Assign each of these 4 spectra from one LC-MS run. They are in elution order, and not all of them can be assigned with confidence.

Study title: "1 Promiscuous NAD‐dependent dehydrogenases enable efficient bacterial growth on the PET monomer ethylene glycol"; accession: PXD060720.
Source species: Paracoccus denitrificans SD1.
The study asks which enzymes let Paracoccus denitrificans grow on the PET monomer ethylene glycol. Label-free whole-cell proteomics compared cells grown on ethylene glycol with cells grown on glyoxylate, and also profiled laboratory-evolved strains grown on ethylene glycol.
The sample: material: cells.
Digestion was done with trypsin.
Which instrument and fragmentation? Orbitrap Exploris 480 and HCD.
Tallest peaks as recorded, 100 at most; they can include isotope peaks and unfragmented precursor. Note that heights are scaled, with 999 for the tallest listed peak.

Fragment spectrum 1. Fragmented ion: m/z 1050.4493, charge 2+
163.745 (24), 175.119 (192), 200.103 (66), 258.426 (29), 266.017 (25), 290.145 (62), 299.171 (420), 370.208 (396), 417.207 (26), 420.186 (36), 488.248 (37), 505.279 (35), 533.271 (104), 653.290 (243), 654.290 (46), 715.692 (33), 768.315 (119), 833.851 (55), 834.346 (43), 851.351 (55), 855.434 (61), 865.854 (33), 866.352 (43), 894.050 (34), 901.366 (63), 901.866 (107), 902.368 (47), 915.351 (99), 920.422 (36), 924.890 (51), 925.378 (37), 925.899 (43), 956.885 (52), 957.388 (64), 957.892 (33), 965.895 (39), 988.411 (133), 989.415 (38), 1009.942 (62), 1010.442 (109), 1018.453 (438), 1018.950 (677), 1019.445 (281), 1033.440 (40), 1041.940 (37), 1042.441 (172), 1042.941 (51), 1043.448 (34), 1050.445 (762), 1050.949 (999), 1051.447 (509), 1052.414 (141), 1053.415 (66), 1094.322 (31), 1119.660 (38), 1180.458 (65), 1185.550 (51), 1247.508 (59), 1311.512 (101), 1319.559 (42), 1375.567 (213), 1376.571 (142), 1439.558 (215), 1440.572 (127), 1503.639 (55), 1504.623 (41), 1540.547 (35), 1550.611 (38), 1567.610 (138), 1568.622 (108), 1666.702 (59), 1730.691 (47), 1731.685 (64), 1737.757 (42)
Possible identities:
- GIQAYQGAMQHM[+15.9949]DSFEDR | 99%
Mods: oxidation on M12; Molecular formula: C87H130N26O31S2; Precursor mass error: +0.2 ppm; Bonds covered: 12 of 17; Neutral mass: 2098.884 Da
Assignments: y1 at 175.12 | int. QA at 200.10 | y2 at 290.15 | b3 at 299.17 | b4 at 370.21 | int. AYQG at 420.19 | a5 at 505.28 | b5 at 533.27 | y5 at 653.29 | y5 isotope at 654.29 | y6 at 768.32 | y14-CH4SO++ at 833.85 | y14-CH4SO++ isotope at 834.35 | y7-CH4SO at 851.35 | y14++ at 865.85 | y14++ isotope at 866.35 | y15++ at 901.37 | y15++ isotope at 901.87 | y15++ 2nd isotope at 902.37 | y7 at 915.35 | b9 at 920.42 | y16-NH3++ at 956.89 | y16-NH3++ isotope at 957.39 | y16-NH3++ 2nd isotope at 957.89 | y8-CH4SO at 988.41 | y8-CH4SO isotope at 989.42 | prec-CH4SO++ at 1018.45 | prec-CH4SO++ isotope at 1018.95 | prec-CH4SO++ 2nd isotope at 1019.45 | prec-NH3++ at 1041.94 | prec++ at 1050.45 | prec++ isotope at 1050.95 | prec++ 2nd isotope at 1051.45 | y8 at 1052.41 | y8 isotope at 1053.42 | y9 at 1180.46 | b11 at 1185.55 | y10-CH4SO at 1247.51 | y10 at 1311.51 | y12-CH4SO at 1375.57 | y12-CH4SO isotope at 1376.57 | y12 at 1439.56 | y12 isotope at 1440.57 | y13-NH3 at 1550.61 | y13 at 1567.61 | y13 isotope at 1568.62 | y14 at 1730.69 | y14 isotope at 1731.69

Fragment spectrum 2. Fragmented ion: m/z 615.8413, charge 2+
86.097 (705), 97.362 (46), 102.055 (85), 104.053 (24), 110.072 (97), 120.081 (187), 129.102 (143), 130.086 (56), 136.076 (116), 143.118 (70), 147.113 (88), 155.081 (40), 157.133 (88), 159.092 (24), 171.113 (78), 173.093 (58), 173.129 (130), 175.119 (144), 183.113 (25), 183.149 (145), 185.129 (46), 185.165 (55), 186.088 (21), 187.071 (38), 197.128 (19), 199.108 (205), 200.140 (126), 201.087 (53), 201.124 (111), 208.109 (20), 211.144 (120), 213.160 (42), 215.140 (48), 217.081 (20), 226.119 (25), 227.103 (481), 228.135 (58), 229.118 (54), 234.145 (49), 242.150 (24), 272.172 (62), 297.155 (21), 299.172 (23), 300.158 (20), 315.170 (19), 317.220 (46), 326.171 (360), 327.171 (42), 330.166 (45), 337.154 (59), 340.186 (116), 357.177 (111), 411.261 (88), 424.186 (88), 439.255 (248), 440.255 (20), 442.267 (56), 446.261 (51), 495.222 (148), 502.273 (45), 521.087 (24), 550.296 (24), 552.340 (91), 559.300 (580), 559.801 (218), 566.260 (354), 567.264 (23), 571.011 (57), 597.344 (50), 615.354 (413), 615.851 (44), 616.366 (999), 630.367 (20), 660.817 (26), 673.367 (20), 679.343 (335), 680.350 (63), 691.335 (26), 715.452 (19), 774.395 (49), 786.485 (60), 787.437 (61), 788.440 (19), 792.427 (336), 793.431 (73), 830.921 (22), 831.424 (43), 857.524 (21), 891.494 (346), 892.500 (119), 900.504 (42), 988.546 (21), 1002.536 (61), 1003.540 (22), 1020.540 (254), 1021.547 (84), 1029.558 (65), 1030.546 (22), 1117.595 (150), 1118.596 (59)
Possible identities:
- IPEVLIAASCSK | 70%
- LPEVLIAASCSK | 15%
The I/L forms fit the peaks equally well.
Neutral mass: 1229.668 Da
Assignments, assuming the first: imm(L/I) at 86.10 | imm(E) at 102.06 | y1-H2O at 129.10 | y1-NH3 at 130.09 | y1 at 147.11 | int. IA-CO at 157.13 | a2 at 183.15 | int. IA at 185.13 | int. VL-CO at 185.17 | int. PE-CO at 199.11 | int. EV-CO at 201.12 | b2 at 211.14 | int. VL at 213.16 | int. PE at 227.10 | int. EV at 229.12 | y2 at 234.15 | int. PEV at 326.17 | y3 at 337.15 | b3 at 340.19 | a4 at 411.26 | y4 at 424.19 | b4 at 439.26 | b4 isotope at 440.26 | y5 at 495.22 | y11-H2O++ at 550.30 | b5 at 552.34 | y11++ at 559.30 | y11++ isotope at 559.80 | y6 at 566.26 | y6 isotope at 567.26 | y7 at 679.34 | y7 isotope at 680.35 | y8 at 792.43 | y8 isotope at 793.43 | y9 at 891.49 | y9 isotope at 892.50 | y10-H2O at 1002.54 | y10-H2O isotope at 1003.54 | y10 at 1020.54 | y10 isotope at 1021.55 | y11 at 1117.60 | y11 isotope at 1118.60

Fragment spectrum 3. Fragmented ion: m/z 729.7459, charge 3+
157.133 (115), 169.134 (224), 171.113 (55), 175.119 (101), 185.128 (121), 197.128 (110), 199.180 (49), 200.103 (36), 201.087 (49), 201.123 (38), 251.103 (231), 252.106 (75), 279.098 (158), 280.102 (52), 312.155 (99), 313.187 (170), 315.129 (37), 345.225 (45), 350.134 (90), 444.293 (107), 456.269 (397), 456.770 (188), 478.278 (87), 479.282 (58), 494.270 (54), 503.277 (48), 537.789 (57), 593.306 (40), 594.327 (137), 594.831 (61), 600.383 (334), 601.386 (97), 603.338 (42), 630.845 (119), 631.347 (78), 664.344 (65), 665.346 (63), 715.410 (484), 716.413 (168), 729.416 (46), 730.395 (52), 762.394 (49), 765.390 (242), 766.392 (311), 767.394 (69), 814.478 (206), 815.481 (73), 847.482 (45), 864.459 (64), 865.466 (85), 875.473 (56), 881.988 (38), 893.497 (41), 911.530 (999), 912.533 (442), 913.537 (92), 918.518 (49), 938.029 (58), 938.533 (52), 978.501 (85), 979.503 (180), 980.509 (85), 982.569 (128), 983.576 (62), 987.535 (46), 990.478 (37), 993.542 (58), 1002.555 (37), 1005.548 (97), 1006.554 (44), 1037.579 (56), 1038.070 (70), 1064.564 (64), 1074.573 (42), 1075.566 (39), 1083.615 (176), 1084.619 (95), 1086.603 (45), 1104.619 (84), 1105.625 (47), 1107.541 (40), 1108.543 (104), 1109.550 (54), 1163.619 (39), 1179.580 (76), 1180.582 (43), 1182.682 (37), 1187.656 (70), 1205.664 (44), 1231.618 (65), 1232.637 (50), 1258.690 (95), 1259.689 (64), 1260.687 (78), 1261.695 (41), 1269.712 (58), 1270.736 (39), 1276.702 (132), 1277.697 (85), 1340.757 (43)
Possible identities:
- IAQLNLGHASVTAPVDGVVVAR | 99%
Mods: none; Molecular formula: C96H163N29O29; Precursor mass error: -0.6 ppm; Bonds covered: 15 of 21; Neutral mass: 2186.216 Da
Assignments: a2 at 157.13 | int. PV-CO at 169.13 | int. LG at 171.11 | y1 at 175.12 | b2 at 185.13 | int. PV at 197.13 | int. AQ at 200.10 | int. VT at 201.12 | int. PVD at 312.16 | b3 at 313.19 | y3 at 345.23 | y4 at 444.29 | y9++ at 456.27 | y9++ isotope at 456.77 | b10-H2O++ at 494.27 | b10++ at 503.28 | b12-H2O++ at 594.33 | b12-H2O++ isotope at 594.83 | y6 at 600.38 | y6 isotope at 601.39 | b12++ at 603.34 | y7 at 715.41 | y7 isotope at 716.41 | y8 at 814.48 | y8 isotope at 815.48 | b8 at 847.48 | y9 at 911.53 | y9 isotope at 912.53 | y9 2nd isotope at 913.54 | b9 at 918.52 | y19++ at 938.03 | y19++ isotope at 938.53 | y10 at 982.57 | y10 isotope at 983.58 | b10-H2O at 987.54 | y20-NH3++ at 993.54 | b10 at 1005.55 | b10 isotope at 1006.55 | y21++ at 1037.58 | y11 at 1083.62 | y11 isotope at 1084.62 | b11-H2O at 1086.60 | b11 at 1104.62 | b11 isotope at 1105.63 | y12 at 1182.68 | b12-H2O at 1187.66 | b12 at 1205.66 | b13-H2O at 1258.69 | b13-H2O isotope at 1259.69 | b13-H2O 2nd isotope at 1260.69 | b13-H2O 3rd isotope at 1261.70 | y13 at 1269.71 | b13 at 1276.70 | b13 isotope at 1277.70 | y14 at 1340.76
Further peaks fit a co-eluting peptide: DYAENVTADFGVR/2 at m/z 728.84, with b2 at 279.10 | b3 at 350.13 | y4 at 478.28 | y5 at 593.31 | y6 at 664.34 | y7 at 765.39 | y8 at 864.46 | y9 at 978.50 | y10 at 1107.54

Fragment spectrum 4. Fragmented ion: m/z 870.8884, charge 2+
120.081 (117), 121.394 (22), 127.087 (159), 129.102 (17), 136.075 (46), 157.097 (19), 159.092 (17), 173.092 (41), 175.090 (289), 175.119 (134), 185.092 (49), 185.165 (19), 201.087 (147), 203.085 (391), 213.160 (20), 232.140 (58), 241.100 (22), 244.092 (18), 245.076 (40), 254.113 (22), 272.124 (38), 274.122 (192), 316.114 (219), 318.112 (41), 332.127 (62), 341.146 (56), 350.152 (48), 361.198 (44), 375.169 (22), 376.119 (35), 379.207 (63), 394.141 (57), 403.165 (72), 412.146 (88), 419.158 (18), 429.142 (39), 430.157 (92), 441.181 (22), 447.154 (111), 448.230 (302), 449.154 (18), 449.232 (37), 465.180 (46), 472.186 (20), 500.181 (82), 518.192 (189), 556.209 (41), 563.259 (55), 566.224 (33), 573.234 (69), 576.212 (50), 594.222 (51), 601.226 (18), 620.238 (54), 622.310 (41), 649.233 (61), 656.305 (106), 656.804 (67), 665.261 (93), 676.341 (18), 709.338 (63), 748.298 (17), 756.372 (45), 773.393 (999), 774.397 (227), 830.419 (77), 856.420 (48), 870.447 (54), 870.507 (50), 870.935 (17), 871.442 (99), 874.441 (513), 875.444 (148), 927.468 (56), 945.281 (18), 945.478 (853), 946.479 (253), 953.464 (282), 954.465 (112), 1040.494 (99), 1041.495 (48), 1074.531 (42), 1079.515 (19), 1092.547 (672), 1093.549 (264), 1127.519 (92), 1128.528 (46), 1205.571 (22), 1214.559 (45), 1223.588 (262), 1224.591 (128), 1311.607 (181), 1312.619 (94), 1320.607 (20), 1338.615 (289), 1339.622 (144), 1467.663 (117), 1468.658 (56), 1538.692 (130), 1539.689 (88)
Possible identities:
- AMAEDMFATPLDSWR | 99%
Mods: none; Molecular formula: C76H113N19O24S2; Precursor mass error: -1.4 ppm; Bonds covered: 13 of 14; Neutral mass: 1739.762 Da
Assignments: imm(F) at 120.08 | imm(W) at 159.09 | int. AT at 173.09 | a2 at 175.09 | y1 at 175.12 | int. AE at 201.09 | b2 at 203.09 | int. ED at 245.08 | b3 at 274.12 | int. AED at 316.11 | int. MAE at 332.13 | int. MFA at 350.15 | y2 at 361.20 | a4 at 375.17 | int. EDM at 376.12 | int. DMF at 394.14 | b4 at 403.17 | int. MAED at 447.15 | y3 at 448.23 | y3 isotope at 449.23 | int. DMFA at 465.18 | b5-H2O at 500.18 | b5 at 518.19 | y4 at 563.26 | b6 at 649.23 | y5 at 676.34 | y6-NH3 at 756.37 | y6 at 773.39 | y6 isotope at 774.40 | y7 at 874.44 | y7 isotope at 875.44 | y8-H2O at 927.47 | y8 at 945.48 | y8 isotope at 946.48 | y9-H2O at 1074.53 | y9 at 1092.55 | y9 isotope at 1093.55 | y10-H2O at 1205.57 | y10 at 1223.59 | y10 isotope at 1224.59 | y11-H2O at 1320.61 | y11 at 1338.62 | y11 isotope at 1339.62 | y12 at 1467.66 | y12 isotope at 1468.66 | y13 at 1538.69 | y13 isotope at 1539.69